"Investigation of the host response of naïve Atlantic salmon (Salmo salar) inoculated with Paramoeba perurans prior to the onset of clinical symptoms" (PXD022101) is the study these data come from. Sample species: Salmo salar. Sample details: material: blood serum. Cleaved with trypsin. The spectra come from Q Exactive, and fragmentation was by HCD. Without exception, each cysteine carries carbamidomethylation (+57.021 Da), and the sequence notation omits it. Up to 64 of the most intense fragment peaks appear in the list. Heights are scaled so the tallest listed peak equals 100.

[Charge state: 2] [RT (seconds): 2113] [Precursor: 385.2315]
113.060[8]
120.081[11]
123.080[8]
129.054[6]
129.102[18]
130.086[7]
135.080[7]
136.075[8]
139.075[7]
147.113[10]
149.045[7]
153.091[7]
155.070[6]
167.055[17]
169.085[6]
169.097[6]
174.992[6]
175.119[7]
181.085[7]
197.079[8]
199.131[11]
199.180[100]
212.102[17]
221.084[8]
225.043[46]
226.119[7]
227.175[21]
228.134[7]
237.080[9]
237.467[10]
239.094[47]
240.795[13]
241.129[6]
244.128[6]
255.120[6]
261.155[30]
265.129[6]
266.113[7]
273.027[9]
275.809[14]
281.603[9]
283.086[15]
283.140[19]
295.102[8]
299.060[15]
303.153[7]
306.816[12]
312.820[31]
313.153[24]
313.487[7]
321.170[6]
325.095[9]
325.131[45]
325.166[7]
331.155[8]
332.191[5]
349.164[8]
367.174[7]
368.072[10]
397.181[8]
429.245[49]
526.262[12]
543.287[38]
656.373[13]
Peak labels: {"147.113": "y1 +K", "261.155": "y2 +N", "332.191": "y3 +A", "429.245": "y4 +P", "543.287": "y5 +N", "656.373": "y6 +I", "227.175": "b2 +II", "129.102": "y1-H2O", "130.086": "y1-NH3", "244.128": "y2-NH3", "526.262": "y5-NH3", "199.180": "a2", "283.140": "internal NPA", "397.181": "internal NPAN"}
Top candidate: IINPANK
Match confidence: confident
Could also be: none found
Monoisotopic mass: 768.4494 Da
Precursor error: -1.2 ppm
Explained intensity: 37%
Bonds covered: 6 of 6
Order taken from the database: none